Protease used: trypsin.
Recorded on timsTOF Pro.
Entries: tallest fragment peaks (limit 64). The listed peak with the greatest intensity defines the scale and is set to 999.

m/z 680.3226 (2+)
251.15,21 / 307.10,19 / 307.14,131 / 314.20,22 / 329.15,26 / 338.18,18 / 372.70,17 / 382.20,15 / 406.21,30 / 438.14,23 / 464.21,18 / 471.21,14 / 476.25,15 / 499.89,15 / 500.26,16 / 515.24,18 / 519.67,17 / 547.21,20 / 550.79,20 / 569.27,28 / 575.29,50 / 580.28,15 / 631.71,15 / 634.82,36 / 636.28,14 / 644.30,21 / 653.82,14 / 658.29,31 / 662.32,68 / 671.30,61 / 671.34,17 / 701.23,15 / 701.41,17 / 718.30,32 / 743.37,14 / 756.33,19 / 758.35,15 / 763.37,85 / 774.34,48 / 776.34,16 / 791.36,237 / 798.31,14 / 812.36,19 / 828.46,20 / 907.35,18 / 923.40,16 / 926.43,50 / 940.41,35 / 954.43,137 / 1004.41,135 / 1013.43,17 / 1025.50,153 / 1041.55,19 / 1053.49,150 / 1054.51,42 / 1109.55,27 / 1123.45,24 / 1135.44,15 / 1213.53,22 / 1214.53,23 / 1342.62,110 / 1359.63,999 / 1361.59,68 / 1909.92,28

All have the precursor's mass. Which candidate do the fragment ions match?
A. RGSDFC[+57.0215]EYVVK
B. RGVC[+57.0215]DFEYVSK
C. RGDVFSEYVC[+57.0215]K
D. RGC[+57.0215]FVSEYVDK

C, peptide RGDVFSEYVC[+57.0215]K. Ion matches (b and y): 1 for A, 1 for B, 10 for C and 1 for D.

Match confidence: very high, 99%
Fragment ions:
| m/z | ion |
|---|---|
| 1359.63 | parent+ |
| 791.36 | b7+ |
| 1025.50 | a9+ |
| 1053.49 | b9+ |
| 954.43 | b8+ |
| 307.14 | y2+ |
| 763.37 | a7+ |
| 662.32 | b6+ |
| 575.29 | b5+ |
| 926.43 | a8+ |
| 774.34 | b7-NH3+ |
| 406.21 | y3+ |
| 569.27 | y4+ |
| 329.15 | b3+ |
| 1214.53 | b10+ isotope |
| 1213.53 | b10+ |
| 644.30 | b6-H2O+ |